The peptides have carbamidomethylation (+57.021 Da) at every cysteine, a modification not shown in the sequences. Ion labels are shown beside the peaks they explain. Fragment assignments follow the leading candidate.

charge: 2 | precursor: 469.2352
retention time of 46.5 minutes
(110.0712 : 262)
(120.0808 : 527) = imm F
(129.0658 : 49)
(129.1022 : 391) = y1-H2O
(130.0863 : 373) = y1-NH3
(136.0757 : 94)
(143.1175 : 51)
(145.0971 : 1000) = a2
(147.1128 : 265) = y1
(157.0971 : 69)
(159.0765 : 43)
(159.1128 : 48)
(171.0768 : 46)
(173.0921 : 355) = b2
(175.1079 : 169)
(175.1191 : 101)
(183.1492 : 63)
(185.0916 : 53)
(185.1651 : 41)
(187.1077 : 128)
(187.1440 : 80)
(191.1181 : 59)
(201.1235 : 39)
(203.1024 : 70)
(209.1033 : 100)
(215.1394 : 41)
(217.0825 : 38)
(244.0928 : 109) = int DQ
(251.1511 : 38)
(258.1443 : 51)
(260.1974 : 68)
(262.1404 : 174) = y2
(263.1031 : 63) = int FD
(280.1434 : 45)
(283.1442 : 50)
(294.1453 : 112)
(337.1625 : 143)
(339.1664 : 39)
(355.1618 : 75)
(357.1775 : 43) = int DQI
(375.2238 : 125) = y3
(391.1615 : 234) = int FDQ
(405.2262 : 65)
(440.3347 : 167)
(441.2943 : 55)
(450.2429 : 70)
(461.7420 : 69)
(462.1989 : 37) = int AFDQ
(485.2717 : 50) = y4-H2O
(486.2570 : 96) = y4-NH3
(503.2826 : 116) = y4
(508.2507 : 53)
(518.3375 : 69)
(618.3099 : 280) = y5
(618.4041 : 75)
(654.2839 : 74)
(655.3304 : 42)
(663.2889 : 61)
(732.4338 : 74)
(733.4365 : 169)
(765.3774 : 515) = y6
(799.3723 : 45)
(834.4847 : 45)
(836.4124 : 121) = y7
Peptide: TAFDQIDK
Probability: 99%
Next best: none in contention
Molecular formula: C41H64N10O15
Explained intensity: 59%
Cleavages seen: 7 of 7
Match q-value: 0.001
Order not fixed by the main ion series: none

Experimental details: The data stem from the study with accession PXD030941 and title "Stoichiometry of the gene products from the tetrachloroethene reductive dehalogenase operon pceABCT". Sample species: Dehalobacter restrictus. The peptides come from proteins digested with trypsin. MS instrument: Orbitrap Exploris 480 | fragmentation: HCD.